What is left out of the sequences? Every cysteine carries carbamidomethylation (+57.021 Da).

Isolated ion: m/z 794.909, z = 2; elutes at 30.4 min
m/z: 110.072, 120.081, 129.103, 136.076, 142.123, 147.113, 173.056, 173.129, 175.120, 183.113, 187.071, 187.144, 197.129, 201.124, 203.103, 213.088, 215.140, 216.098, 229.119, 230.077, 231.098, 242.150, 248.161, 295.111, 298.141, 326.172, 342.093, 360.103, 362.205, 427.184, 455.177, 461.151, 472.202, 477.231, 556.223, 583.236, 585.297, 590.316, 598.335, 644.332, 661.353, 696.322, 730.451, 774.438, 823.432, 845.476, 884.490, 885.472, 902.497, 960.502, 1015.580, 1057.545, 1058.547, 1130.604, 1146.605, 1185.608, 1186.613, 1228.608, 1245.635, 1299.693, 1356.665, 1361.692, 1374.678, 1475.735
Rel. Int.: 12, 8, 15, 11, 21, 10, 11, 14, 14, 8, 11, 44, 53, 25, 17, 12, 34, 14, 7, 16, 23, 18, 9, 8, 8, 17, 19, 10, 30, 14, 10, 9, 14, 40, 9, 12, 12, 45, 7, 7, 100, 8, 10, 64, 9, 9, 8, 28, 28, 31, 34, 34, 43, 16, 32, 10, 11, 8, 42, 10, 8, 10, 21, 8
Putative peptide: ITEN[Deamidated]DLQIALDNTK - secure
Modified residues: deamidation on N4
Molecular formula: C67H113N17O27
Share of listed intensity explained: 69%
Bonds covered: 13 of 13
Order not fixed by the main ion series: none
Peak labels:
* 147.11 = y1
* 248.16 = y2
* 362.21 = y3
* 477.23 = y4
* 590.32 = y5
* 661.35 = y6
* 774.44 = y7
* 902.50 = y8
* 1015.58 = y9
* 1130.60 = y10
* 1245.64 = y11
* 1374.68 = y12
* 1475.74 = y13
* 215.14 = b2
* 129.10 = y1-H2O
* 644.33 = y6-NH3
* 884.49 = y8-H2O
* 885.47 = y8-NH3
* 1228.61 = y11-NH3
* 1356.67 = y12-H2O
* 197.13 = b2-H2O
* 326.17 = b3-H2O
* 556.22 = b5-H2O
* 187.14 = a2
* 201.12 = internal DL-CO
* 203.10 = internal TE-CO
* 213.09 = internal TE-H2O
* 216.10 = internal NT
* 229.12 = internal DL
* 230.08 = internal DN
* 231.10 = internal TE
* 242.15 = internal LQ
* 342.09 = internal EN[Deamidated]D-H2O
* 360.10 = internal EN[Deamidated]D
* 461.15 = internal TEN[Deamidated]D
* 472.20 = internal N[Deamidated]DLQ

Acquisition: Taxonomy: Ursus arctos arctos. Sample details: material: blood plasma (EDTA); extract: 50K MWCO filter permeate. Digestion protease: trypsin. Acquisition details: instrument Q Exactive HF, fragmentation HCD.